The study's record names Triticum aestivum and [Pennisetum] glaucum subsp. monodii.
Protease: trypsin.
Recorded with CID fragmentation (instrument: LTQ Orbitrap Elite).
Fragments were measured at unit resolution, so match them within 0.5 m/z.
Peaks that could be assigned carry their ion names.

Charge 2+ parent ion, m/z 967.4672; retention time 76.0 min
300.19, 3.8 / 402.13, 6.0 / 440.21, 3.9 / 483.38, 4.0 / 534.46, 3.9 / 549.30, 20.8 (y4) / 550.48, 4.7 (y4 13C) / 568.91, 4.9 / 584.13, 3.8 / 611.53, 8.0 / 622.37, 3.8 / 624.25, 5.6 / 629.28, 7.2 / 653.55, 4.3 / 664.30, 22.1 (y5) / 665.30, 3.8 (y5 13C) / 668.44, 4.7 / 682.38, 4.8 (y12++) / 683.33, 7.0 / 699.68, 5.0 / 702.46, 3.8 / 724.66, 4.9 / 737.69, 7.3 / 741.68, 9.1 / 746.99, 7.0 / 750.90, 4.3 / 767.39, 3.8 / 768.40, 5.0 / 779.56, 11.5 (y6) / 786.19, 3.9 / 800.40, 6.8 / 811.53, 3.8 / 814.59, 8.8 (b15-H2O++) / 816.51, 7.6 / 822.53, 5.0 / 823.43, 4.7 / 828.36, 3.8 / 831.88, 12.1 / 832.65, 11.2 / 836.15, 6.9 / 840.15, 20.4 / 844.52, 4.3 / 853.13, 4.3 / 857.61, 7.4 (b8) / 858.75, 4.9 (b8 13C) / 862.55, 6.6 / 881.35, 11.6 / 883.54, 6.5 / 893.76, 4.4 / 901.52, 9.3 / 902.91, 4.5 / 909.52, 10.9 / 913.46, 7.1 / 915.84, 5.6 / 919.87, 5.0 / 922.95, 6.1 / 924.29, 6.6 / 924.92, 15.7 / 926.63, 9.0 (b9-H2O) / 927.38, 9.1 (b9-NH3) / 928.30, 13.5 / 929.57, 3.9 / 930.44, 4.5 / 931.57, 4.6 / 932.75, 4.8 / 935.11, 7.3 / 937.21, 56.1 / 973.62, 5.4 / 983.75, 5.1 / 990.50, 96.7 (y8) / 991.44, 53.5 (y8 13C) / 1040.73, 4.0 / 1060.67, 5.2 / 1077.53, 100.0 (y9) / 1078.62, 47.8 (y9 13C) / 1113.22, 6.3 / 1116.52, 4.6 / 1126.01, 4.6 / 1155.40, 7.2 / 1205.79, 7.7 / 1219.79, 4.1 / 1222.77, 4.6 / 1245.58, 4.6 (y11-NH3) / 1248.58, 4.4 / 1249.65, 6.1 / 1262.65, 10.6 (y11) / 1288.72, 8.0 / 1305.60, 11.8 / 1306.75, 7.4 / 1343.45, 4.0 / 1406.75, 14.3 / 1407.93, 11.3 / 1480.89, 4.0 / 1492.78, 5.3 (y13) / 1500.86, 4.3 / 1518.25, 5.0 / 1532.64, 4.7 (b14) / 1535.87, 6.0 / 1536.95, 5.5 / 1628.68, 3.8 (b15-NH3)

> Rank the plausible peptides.
1. LDNVETGKSPNDDFINR: firm